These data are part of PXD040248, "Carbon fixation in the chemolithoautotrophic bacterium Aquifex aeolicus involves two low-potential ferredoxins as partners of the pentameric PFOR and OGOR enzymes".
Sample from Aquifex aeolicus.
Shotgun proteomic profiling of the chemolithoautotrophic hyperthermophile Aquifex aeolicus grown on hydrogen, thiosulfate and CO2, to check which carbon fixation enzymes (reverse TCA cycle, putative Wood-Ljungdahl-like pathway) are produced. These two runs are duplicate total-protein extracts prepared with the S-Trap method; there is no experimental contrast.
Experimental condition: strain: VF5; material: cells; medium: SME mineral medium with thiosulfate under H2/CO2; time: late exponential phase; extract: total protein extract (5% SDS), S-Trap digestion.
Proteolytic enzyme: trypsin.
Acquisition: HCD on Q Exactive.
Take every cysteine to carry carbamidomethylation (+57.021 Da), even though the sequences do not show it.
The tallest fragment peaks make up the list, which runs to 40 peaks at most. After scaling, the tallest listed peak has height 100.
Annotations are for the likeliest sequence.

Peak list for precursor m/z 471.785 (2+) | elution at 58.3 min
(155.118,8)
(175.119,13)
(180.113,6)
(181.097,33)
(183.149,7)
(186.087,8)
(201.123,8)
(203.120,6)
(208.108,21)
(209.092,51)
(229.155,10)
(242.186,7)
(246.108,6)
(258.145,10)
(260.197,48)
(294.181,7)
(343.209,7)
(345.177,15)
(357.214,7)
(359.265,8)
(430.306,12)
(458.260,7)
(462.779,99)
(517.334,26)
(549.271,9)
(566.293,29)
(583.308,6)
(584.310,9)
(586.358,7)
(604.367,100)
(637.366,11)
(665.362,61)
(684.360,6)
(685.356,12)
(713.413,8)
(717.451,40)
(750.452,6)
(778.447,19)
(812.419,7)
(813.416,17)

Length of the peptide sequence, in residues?
The peptide is 9 residues long.

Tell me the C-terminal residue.
Residue: lysine (K).

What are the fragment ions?
y2+ (260.197) | y3+ (359.265) | y4+ (430.306) | y5+ (517.334) | y6+ (604.367) | y7+ (717.451) | y2-H2O+ (242.186) | y6-H2O+ (586.358) | b2-H2O+ (208.108) | b2-NH3+ (209.092) | b6-H2O+ (566.293) | b7-H2O+ (665.362) | b8-H2O+ (778.447) | parent-H2O++ (462.779) | int. IS (201.123) | int. SSA (246.108) | int. SAV (258.145) | int. SSAV (345.177)

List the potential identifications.
1. QPISSAVLK	99%

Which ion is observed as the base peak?
m/z: 604.367 | Ion: y6+ | Description: the last 6 residues (SSAVLK), charge 1+